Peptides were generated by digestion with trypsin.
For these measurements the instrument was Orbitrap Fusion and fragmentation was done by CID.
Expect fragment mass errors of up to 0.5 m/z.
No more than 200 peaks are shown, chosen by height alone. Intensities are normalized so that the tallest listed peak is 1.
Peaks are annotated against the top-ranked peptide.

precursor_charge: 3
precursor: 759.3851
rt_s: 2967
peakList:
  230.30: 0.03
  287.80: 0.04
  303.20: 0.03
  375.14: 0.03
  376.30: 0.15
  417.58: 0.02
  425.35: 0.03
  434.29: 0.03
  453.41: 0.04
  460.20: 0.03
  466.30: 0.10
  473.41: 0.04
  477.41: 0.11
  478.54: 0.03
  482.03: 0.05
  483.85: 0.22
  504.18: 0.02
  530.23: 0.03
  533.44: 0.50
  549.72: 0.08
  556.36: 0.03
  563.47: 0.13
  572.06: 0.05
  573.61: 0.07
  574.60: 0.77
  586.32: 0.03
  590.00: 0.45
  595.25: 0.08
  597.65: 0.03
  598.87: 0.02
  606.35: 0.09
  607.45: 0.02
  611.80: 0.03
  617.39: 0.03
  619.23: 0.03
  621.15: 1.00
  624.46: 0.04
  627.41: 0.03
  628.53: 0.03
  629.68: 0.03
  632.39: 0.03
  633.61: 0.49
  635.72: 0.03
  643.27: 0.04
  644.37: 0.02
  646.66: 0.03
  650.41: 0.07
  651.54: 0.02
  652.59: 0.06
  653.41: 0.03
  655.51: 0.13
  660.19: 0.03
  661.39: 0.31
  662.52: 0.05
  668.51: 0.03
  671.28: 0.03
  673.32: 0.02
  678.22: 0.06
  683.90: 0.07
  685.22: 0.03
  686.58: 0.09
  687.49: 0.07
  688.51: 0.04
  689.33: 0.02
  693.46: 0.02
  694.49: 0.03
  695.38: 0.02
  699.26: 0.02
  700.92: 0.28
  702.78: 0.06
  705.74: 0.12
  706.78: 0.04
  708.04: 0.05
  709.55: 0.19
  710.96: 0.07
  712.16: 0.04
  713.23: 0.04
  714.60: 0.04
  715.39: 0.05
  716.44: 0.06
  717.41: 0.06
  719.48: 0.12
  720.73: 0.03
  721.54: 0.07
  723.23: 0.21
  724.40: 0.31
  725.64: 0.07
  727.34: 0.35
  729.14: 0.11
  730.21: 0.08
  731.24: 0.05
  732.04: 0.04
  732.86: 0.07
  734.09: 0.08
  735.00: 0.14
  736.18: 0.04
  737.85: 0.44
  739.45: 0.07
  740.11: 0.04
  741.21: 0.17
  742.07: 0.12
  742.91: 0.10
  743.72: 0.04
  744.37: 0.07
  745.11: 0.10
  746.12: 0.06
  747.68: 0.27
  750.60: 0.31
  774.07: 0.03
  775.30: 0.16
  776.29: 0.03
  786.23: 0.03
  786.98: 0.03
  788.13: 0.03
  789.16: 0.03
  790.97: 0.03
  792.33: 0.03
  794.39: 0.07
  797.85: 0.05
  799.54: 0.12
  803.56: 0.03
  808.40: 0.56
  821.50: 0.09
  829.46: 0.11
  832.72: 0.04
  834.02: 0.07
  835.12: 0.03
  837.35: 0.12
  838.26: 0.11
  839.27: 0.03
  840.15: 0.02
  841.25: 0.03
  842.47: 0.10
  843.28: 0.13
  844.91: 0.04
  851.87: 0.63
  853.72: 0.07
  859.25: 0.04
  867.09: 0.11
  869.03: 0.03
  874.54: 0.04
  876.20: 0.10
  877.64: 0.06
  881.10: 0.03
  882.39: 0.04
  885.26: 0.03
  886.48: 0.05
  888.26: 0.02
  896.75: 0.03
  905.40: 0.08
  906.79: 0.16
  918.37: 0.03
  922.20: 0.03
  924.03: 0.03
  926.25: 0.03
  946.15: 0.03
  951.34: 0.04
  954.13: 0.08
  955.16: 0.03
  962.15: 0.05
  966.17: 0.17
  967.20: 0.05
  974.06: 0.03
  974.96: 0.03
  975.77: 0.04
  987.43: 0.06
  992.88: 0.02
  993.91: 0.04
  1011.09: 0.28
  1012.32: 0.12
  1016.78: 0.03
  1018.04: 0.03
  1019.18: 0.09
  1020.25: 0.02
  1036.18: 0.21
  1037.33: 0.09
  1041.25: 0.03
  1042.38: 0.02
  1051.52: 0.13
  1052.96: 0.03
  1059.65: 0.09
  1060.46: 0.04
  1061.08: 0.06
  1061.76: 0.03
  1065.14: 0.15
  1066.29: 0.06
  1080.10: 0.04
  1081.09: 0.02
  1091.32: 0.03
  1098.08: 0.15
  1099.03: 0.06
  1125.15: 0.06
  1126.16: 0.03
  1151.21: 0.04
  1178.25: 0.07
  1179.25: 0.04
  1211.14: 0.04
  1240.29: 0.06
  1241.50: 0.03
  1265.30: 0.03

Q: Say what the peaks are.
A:
- y1 +K(+229.16), 376.30
- y2 +T, 477.41
- y3 +P, 574.60
- y4 +S, 661.39
- y5 +N, 775.30
- y10^2+, 686.58
- b3 +(+229.16)-RAE, 586.32
- b6 +TFA, 905.40
- b8^2+ +GY, 563.47
- b9^2+ +D, 621.15
- b10^2+ +C(+57.02), 700.92
- b12^2+ +TN, 808.40
- b13^2+ +S, 851.87
- b12-18^2+, 799.54
- y2 13C, 478.54
- y4 13C, 662.52
- y5 13C, 776.29

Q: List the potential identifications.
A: (+229.16)-RAETFAGYDC(+57.02)TNSPTK(+229.16) - 0.99

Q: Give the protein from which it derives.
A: Rho guanine nucleotide exchange factor 18 (ARHGEF18, Q6ZSZ5), residues 909 to 924.

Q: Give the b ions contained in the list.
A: b3, b6, b8, b9, b10, b12 and b13.

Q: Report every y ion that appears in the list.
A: y1, y2, y3, y4, y5 and y10.